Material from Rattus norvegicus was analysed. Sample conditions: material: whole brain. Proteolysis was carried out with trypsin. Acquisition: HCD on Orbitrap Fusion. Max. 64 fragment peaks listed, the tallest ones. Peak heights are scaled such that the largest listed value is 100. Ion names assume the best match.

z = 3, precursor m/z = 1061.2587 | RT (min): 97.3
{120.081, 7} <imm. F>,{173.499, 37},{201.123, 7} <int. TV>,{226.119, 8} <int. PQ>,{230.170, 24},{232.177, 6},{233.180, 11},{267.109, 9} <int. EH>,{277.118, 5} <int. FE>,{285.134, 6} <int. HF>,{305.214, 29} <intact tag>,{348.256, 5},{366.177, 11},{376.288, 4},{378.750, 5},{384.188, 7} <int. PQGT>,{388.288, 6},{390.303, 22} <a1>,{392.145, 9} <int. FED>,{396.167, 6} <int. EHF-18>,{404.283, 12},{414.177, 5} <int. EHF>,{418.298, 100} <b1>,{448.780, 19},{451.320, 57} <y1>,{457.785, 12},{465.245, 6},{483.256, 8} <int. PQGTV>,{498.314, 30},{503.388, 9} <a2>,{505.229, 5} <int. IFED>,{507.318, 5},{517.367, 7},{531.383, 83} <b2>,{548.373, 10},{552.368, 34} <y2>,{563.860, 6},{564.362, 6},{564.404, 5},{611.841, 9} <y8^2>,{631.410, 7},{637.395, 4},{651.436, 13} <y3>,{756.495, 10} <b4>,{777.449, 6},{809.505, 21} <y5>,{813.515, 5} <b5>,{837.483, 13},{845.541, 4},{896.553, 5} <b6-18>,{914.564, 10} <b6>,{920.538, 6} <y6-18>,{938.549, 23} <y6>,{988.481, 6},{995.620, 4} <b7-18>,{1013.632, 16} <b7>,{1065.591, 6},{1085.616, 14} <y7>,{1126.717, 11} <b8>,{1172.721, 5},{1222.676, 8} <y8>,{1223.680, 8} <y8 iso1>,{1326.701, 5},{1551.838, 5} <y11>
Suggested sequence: [TMTpro]-LLPQGTVIFEDISIEHFEGTVTK[TMTpro]
Match probability: 0.99
Other contenders: n/a
Modifications: a TMTpro tag on the N-terminus and a TMTpro tag on K23
Precursor mass error: -0.8 ppm
Matched intensity: 67%
Backbone bonds with an ion: 15 of 22
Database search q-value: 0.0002
Order not fixed by the main ion series: P3-Q4, F9-I12, S13-E15, G19-T20